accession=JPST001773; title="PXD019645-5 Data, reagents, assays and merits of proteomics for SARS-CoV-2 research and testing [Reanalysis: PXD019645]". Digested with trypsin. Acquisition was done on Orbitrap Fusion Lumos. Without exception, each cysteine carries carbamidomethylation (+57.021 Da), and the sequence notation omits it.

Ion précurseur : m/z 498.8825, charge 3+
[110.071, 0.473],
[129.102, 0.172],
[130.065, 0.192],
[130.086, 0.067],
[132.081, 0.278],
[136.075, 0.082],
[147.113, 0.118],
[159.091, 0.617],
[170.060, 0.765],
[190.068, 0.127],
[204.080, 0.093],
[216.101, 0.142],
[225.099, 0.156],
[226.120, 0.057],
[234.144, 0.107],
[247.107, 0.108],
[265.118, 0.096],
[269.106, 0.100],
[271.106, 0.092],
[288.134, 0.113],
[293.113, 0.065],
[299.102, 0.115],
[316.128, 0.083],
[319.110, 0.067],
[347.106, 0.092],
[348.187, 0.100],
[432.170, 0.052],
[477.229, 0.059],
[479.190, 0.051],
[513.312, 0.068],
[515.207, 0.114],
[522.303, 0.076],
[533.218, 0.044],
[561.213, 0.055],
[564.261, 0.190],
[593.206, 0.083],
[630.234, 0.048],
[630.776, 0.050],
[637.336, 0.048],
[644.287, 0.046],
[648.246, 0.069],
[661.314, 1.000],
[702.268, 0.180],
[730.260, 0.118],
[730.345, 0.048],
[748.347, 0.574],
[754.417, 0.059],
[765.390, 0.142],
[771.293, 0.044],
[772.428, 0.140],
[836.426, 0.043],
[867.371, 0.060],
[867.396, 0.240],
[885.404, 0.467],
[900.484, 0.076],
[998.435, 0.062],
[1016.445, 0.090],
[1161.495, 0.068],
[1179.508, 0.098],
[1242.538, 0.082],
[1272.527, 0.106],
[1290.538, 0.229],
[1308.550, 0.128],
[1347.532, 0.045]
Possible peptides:
  WEYMHSPSENSK (confidence 0.99)
Modifications: none; Theoretical neutral mass: 1493.6245 Da; Error: +0.8 ppm; Cleavages seen: 11 of 11; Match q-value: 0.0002
Fragment matches: y1 (147.113), y2 (234.144), y3 (348.187), y4 (477.229), y5 (564.261), y6 (661.314), y7 (748.347), y8 (885.404), y9 (1016.445), y10 (1179.508), y11 (1308.550), b2 (316.128), b3 (479.190), y1-H2O (129.102), y1-NH3 (130.086), y6-NH3 (644.287), y8-H2O (867.396), y9-H2O (998.435), y10-H2O (1161.495), y11-H2O (1290.538), a2 (288.134), HS internal (225.099), EY-CO internal (265.118), MH internal (269.106), EY internal (293.113), YMH internal (432.170), PSENS internal (515.207), EYMH internal (561.213), imm(H) (110.071), imm(Y) (136.075), imm(W) (159.091)